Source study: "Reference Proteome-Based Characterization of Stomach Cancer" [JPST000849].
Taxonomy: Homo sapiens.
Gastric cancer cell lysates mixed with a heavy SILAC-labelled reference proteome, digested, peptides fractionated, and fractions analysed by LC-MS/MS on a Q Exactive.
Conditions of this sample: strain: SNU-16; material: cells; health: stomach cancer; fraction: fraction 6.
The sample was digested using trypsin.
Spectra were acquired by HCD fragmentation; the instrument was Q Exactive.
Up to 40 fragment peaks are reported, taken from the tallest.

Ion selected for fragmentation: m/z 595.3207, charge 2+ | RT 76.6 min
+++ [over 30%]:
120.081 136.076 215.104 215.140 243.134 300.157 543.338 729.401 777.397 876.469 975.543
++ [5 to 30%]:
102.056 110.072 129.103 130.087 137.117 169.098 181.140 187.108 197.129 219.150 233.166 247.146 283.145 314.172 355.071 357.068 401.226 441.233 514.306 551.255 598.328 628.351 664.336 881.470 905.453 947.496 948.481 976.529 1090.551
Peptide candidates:
* VDVFTNLGYR[Label:13C(6)] - confident, 99%
Monoisotopic mass: 1188.6235 Da
Error: +2.9 ppm
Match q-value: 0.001
Protein match: THO complex subunit 6 (THOC6, Q86W42)
Measured neutral mass: 1188.627 Da
Annotated peaks: 120.08 imm(F); 876.47 y7; 729.40 y6; 136.08 imm(Y); 215.10 b2; 975.54 y8; 187.11 a2; 628.35 y5; 181.14 y1; 401.23 y3; 219.15 internal VF-CO; 314.17 b3; 247.15 internal VF; 514.31 y4